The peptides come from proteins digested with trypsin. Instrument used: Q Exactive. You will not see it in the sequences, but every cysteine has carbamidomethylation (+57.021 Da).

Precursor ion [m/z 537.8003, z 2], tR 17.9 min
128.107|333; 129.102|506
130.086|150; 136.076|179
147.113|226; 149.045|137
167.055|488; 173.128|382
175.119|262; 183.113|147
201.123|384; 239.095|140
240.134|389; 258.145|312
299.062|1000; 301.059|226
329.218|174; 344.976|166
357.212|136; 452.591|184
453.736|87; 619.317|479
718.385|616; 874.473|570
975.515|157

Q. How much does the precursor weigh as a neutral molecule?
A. Applying (m/z − 1.00728) × 2 yields 1073.586 Da.

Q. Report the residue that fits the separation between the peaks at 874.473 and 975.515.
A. The difference is 101.042, which corresponds to threonine (T), residue mass 101.048.

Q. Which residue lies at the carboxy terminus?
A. R, that is, arginine.

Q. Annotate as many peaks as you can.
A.
175.119: y1 +R
619.317: y6
718.385: y7 +V
874.473: y9 +GV
975.515: y10 +T
201.123: b2 +VT
258.145: b3 +G
357.212: b4 +V
183.113: b2-H2O
240.134: b3-H2O
173.128: a2
329.218: a4

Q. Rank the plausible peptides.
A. VTGVVTQGASR (firm)